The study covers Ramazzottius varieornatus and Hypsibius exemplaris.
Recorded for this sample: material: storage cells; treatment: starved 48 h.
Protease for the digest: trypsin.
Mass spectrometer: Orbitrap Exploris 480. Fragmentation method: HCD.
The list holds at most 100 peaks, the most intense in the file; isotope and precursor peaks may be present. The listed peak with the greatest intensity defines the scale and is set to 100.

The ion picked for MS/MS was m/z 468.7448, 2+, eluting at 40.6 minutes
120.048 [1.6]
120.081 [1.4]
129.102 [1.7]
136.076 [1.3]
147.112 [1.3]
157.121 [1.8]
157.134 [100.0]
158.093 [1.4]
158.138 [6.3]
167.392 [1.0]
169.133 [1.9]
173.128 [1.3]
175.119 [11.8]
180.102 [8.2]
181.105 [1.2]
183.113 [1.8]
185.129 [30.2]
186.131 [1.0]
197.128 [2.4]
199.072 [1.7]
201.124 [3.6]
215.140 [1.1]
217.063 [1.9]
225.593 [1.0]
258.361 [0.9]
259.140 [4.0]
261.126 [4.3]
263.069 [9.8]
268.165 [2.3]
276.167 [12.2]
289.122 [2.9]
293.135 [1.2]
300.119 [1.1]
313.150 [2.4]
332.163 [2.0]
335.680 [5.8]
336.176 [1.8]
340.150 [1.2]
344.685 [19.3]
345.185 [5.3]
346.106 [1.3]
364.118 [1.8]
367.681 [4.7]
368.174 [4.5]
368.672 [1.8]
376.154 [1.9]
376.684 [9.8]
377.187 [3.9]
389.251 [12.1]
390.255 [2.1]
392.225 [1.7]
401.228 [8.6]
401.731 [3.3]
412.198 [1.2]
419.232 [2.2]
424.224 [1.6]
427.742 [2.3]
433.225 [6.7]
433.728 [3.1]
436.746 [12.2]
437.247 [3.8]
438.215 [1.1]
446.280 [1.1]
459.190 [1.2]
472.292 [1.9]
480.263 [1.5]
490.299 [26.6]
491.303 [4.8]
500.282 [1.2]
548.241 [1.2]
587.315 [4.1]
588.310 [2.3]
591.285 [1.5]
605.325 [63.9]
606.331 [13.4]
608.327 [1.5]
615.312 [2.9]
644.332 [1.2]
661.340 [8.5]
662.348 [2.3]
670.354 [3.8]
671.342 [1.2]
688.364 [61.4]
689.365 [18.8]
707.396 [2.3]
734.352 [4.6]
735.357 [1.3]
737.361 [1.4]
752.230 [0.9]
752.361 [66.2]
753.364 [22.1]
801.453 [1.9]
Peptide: ALM[+15.9949]DTITR
Estimated confidence: very high, 99%
Chemical formula: C38H69N11O14S
Calculated monoisotopic mass: 935.4746 Da
Mass error: +0.5 ppm
Bonds covered: 7 of 7
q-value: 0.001
Protein match: Apolipoprotein B-100 (BV898_00099, A0A1W0XEP6)
Location: 2851-2858
Species: Hypsibius exemplaris
Stretches of unproven order: none
Peak labels:
ion	m/z
a2	157.134
y1-NH3	158.093
a2 M+1	158.138
y1	175.119
b2	185.129
b2 M+1	186.131
int(TI-H2O)	197.128
int(TI)	215.140
y2-NH3	259.140
int(LM[+15.9949])	261.126
int(M[+15.9949]D)	263.069
b3-CH4SO	268.165
y2	276.167
b3	332.163
y6-CH4SO 2+	344.685
y6-CH4SO 2+ M+1	345.185
int(M[+15.9949]DT-H2O)	346.106
int(M[+15.9949]DT)	364.118
y6-H2O 2+	367.681
y6-NH3 2+	368.174
y6-NH3 2+ M+1	368.672
int(LM[+15.9949]D)	376.154
y6 2+	376.684
y6 2+ M+1	377.187
y3	389.251
y3 M+1	390.255
y7-CH4SO 2+	401.228
y7-CH4SO 2+ M+1	401.731
y7-H2O 2+	424.224
y7 2+	433.225
y7 2+ M+1	433.728
precursor-CH4SO 2+	436.746
precursor-CH4SO 2+ M+1	437.247
y4-H2O	472.292
y4	490.299
y4 M+1	491.303
b5	548.241
y5-H2O	587.315
y5	605.325
y5 M+1	606.331
y6-CH4SO	688.364
y6-CH4SO M+1	689.365
y6-H2O	734.352
y6-H2O M+1	735.357
y6	752.361
y6 M+1	753.364